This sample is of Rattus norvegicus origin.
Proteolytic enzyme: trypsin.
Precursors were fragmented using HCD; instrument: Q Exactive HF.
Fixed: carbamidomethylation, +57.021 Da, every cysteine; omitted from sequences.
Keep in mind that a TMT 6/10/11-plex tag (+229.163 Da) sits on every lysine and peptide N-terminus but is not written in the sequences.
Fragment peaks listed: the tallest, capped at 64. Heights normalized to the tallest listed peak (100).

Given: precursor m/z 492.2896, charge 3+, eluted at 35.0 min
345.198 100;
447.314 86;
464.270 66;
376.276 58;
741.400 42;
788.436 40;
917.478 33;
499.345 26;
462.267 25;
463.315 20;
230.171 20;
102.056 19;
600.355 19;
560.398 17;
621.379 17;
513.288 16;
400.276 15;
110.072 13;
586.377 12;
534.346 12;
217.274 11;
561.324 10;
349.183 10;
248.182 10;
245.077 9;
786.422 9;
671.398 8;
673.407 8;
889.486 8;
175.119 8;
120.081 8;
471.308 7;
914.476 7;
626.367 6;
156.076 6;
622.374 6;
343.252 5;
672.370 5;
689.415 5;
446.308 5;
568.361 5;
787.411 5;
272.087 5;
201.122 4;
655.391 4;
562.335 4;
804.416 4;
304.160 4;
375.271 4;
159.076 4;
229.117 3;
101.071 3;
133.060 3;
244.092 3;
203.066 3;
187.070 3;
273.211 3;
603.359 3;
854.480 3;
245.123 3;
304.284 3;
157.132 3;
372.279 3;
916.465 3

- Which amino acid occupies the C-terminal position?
  Lysine, K.

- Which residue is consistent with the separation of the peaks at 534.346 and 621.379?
  The residue mass of serine (S) is 87.032, which matches the gap of 87.033.

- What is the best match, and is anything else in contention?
  1. GPELDISASK (0.99)

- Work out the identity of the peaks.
  376.276 (y1); 741.400 (b5); 230.171 (tag ion); 102.056 (Imm-E); 621.379 (y4); 513.288 (b3); 534.346 (y3); 626.367 (b4); 854.480 (b6)
Probably mixed in: GLVSSDELAK, 3+, precursor 492.96. Ions: 400.276 (b2); 447.314 (y2); 499.345 (b3); 560.398 (y3); 586.377 (b4); 673.407 (b5); 788.436 (b6); 917.478 (b7)